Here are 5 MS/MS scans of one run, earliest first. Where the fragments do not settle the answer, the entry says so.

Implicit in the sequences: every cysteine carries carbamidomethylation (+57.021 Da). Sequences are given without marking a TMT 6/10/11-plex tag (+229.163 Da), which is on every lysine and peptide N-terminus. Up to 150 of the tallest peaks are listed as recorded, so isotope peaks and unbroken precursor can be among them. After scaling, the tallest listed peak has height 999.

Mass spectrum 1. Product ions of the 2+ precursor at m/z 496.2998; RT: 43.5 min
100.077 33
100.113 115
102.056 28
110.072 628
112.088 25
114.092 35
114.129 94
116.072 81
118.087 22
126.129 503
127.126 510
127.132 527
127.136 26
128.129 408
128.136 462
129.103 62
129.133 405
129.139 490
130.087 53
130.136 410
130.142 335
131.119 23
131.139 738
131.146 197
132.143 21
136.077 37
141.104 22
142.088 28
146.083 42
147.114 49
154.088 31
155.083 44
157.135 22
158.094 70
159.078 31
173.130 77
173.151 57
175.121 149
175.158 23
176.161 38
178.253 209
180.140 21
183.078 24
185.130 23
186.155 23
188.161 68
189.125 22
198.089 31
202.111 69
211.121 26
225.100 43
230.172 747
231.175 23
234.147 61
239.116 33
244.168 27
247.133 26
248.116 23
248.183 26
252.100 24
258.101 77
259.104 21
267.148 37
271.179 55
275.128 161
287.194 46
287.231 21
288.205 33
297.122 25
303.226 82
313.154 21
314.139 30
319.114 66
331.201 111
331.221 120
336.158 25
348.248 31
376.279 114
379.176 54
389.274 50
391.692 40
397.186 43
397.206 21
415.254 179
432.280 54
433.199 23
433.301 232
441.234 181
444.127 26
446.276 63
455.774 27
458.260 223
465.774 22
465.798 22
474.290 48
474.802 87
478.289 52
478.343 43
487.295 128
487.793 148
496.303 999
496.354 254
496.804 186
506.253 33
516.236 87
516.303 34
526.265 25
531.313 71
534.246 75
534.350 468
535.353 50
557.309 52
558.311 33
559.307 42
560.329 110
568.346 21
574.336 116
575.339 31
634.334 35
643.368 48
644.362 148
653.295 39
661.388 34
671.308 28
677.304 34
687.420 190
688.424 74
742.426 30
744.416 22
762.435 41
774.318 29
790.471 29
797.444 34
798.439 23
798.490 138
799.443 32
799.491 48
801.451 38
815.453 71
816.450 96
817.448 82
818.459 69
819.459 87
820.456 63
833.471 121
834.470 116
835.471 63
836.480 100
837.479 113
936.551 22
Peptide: no peptide assigned

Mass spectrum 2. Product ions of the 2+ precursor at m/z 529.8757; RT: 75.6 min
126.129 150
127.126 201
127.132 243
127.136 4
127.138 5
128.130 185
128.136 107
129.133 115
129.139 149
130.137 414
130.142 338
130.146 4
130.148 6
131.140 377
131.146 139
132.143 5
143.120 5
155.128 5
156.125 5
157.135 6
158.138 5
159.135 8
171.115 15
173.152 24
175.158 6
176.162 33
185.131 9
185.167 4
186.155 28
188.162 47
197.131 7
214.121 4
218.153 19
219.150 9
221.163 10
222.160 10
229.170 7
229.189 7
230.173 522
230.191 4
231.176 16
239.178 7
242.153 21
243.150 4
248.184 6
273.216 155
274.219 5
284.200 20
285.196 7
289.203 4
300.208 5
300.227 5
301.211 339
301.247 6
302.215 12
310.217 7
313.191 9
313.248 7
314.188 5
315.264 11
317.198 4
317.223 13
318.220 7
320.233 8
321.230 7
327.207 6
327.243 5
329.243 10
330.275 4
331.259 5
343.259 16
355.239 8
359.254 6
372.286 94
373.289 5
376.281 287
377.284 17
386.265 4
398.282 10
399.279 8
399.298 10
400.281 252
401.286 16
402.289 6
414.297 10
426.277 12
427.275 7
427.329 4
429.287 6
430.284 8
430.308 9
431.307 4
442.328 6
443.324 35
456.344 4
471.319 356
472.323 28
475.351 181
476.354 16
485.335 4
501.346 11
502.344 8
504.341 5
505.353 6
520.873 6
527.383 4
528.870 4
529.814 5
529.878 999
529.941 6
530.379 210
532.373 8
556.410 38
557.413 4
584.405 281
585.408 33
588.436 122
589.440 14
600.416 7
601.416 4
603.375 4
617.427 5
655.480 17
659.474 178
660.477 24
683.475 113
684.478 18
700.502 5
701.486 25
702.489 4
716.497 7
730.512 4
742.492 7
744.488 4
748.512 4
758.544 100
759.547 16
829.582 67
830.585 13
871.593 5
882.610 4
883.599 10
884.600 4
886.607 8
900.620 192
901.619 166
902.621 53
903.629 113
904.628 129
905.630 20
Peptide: unidentified

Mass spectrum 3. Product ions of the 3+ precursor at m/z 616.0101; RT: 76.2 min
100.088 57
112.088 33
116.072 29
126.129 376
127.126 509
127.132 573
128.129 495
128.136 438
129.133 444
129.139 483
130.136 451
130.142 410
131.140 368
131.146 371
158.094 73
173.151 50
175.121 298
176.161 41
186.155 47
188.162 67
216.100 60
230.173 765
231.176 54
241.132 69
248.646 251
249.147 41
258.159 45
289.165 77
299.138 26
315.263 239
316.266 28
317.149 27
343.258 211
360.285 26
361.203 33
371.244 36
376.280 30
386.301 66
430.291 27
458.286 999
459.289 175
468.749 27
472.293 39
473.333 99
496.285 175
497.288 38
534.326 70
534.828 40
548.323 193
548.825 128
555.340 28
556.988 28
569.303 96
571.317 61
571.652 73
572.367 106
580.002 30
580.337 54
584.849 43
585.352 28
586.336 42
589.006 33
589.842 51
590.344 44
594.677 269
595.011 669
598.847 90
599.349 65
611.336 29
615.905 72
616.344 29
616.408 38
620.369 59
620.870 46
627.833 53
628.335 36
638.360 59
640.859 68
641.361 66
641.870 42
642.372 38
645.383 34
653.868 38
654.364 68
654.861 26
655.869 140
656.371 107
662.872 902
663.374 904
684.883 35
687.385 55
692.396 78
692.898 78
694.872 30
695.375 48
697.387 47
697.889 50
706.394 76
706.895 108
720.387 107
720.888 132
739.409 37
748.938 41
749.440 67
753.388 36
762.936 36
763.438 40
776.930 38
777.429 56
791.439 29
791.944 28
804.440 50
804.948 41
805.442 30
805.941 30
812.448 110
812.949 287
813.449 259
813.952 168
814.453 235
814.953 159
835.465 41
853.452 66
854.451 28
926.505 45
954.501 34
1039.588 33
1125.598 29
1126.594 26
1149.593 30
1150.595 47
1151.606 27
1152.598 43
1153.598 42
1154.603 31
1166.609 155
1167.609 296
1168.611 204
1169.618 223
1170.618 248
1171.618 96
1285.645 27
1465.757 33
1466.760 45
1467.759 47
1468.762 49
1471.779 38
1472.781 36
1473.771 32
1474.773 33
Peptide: no reliable match

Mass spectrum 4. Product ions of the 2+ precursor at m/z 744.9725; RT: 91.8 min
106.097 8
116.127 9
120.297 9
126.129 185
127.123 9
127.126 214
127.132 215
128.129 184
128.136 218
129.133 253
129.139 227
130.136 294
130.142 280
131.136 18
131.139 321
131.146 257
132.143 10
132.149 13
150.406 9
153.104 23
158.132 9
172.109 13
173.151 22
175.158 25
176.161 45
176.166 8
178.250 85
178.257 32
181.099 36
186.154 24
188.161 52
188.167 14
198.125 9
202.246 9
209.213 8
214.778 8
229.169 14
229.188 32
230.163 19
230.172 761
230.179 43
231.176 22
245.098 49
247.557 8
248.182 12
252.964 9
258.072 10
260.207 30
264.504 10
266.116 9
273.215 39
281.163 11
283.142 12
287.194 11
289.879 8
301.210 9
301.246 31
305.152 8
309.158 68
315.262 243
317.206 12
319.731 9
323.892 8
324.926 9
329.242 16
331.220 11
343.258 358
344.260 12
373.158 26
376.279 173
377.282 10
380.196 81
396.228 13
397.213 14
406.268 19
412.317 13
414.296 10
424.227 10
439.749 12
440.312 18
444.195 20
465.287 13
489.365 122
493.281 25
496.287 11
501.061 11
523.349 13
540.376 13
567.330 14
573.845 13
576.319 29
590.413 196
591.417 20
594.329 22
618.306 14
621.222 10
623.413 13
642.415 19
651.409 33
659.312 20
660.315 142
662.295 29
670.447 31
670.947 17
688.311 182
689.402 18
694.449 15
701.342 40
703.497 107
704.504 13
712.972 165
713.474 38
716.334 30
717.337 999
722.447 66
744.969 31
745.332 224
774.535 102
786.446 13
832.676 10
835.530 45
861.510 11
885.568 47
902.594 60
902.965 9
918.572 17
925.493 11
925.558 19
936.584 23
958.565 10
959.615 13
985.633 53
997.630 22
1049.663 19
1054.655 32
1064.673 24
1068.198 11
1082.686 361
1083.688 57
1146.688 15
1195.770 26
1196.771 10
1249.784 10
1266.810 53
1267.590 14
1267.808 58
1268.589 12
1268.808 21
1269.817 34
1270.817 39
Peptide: LPM[Oxidation]QALTLK (99%)
Interpreted peaks: reporter = 126.129; reporter = 127.123; reporter = 127.126; reporter = 127.132; reporter = 128.129; reporter = 128.136; reporter = 129.133; reporter = 129.139; reporter = 130.136; reporter = 130.142; reporter = 131.136; reporter = 131.139; reporter = 131.146; reporter isotope = 132.143; reporter isotope = 132.149; whole tag = 230.172; whole tag isotope = 231.176; a1+ = 315.262; b1+ = 343.258; b1+ isotope = 344.260; internal-PM[Oxidation]Q = 373.158; y1+ = 376.279; y1+ isotope = 377.282; a2+ = 412.317; b2+ = 440.312; internal-PM[Oxidation]QA = 444.195; y2+ = 489.365; b3-CH4SO+ = 523.349; y8++ = 573.845; y3+ = 590.413; y3+ isotope = 591.417; b4-CH4SO+ = 651.409; y4+ = 703.497; y4+ isotope = 704.504; prec-CH4SO++ = 712.972; prec-CH4SO++ isotope = 713.474; b5-CH4SO+ = 722.447; prec++ = 744.969; y5+ = 774.535; b5+ = 786.446; b6-CH4SO+ = 835.530; y6-NH3+ = 885.568; y6+ = 902.594; b7-CH4SO+ = 936.584; y7-CH4SO+ = 985.633; b8-CH4SO+ = 1049.663; y8-CH4SO+ = 1082.686; y8-CH4SO+ isotope = 1083.688; y8+ = 1146.688

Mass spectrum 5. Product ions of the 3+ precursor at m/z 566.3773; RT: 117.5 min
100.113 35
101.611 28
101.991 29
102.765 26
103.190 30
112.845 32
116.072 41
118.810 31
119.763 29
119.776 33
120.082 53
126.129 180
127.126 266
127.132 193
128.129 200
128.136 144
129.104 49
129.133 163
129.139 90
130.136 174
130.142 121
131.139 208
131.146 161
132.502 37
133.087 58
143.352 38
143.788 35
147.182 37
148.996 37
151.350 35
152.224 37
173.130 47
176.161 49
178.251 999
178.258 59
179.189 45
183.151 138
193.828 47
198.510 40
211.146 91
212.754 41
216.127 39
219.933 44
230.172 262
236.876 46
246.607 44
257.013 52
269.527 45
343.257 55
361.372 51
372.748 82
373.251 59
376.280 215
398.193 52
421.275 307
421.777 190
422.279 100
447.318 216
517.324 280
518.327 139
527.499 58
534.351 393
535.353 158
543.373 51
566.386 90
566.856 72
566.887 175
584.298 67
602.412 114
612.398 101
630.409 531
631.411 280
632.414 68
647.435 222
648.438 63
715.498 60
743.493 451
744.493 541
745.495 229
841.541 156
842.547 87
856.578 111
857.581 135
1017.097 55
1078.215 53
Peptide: unknown

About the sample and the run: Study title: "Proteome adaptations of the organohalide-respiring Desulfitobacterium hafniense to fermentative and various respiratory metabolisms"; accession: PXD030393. The sample originates from Desulfitobacterium hafniense DCB-2. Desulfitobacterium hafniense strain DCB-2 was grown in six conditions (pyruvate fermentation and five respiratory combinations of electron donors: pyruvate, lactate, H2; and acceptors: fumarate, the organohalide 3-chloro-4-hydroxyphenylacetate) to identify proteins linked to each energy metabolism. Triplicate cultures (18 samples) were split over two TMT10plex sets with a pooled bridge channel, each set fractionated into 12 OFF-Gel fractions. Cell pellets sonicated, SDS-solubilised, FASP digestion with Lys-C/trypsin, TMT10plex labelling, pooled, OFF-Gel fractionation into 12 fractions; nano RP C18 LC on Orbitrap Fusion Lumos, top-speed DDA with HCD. The sample: strain: DCB-2; material: cells; extract: OFF-Gel peptide fraction; fraction: 12. Digestion enzyme: trypsin. Note that the data were acquired on Orbitrap Fusion Lumos with HCD fragmentation.